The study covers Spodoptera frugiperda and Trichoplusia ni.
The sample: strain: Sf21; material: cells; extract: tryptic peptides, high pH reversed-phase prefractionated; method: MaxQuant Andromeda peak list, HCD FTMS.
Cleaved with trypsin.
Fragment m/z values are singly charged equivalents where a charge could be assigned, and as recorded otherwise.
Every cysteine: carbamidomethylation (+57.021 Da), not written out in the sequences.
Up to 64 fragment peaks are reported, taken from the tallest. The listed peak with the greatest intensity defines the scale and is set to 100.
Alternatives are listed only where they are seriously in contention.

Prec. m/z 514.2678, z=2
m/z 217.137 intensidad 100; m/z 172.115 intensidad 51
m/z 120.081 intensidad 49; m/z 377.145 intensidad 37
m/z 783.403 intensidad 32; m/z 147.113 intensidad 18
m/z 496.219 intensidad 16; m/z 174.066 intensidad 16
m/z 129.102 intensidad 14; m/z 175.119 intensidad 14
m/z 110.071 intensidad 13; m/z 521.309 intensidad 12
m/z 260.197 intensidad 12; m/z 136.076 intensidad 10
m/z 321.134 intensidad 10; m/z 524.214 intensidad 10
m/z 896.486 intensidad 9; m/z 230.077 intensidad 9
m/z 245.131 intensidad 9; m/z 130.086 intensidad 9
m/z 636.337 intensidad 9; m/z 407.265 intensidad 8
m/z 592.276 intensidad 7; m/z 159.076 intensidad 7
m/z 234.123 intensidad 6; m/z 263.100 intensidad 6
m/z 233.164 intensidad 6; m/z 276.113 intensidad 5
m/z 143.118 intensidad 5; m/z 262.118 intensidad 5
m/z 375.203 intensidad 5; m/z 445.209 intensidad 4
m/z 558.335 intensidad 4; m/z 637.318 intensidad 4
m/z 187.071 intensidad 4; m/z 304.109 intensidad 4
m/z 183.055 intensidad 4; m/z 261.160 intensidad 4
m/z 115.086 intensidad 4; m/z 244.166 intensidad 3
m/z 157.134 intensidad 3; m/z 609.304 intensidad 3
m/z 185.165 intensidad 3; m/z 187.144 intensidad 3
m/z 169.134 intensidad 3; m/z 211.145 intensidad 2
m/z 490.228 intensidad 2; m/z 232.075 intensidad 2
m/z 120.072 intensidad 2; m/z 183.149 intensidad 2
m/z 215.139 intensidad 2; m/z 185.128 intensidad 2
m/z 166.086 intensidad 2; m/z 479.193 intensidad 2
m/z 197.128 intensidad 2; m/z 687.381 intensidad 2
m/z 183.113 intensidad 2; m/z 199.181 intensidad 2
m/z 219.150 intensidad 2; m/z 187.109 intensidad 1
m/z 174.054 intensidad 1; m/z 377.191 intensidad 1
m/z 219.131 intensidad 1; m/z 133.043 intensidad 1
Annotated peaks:
- y1 +K, 147.113
- y2 +L, 260.197
- y3 +F, 407.265
- y4 +N, 521.309
- y4^2, 261.160
- y5 +D, 636.337
- y6 +F, 783.403
- y7 +L, 896.486
- b2 +ML, 245.131
- y1-18, 129.102
- y1-17, 130.086
- a2, 217.137
- DN internal, 230.077
- NF-28 internal, 234.123
- NF internal, 262.118
- FD internal, 263.100
- NFL internal, 375.203
- FDN internal, 377.145
- LFDN internal, 490.228
- FDNF internal, 524.214
- F immonium, 120.081
Peptide call: MLFDNFLK (99%)
PTMs: none | Chemical formula: C49H74N10O12S | Monoisotopic mass: 1026.5208 Da | Error: +0.2 ppm | Cleavages seen: 7 of 7 | Observed mass: 1026.521 Da